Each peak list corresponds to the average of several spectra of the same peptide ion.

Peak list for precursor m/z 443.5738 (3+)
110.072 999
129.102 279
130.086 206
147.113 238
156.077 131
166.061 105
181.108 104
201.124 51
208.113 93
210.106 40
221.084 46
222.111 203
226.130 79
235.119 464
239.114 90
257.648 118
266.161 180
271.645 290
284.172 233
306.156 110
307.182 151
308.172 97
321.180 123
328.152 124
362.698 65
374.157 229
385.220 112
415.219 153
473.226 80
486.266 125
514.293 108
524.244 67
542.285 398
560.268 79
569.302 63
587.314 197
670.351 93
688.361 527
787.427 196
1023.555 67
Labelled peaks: 147.113 y1, 284.172 y2, 385.220 y3, 486.266 y4, 587.314 y5, 688.361 y6, 787.427 y7, 1023.555 y9, 235.119 b2, 306.156 b3, 222.111 b4^2+, 542.285 b5, 271.645 b5^2+, 321.180 b6^2+, 129.102 y1-H2O, 130.086 y1-NH3, 266.161 y2-H2O, 569.302 y5-H2O, 670.351 y6-H2O, 362.698 b7-H2O^2+, 514.293 a5, 201.124 internal VT, 239.114 internal TH, 308.172 internal AHV, 110.072 imm. H
What it could be:
1. PHAHVVTTTTHK [99%]
Mods: none | Chemical formula: C58H93N19O17 | Monoisotopic mass: 1327.6997 Da | Taxon: Escherichia coli

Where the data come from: Source organism: Escherichia coli. These are HCD spectra.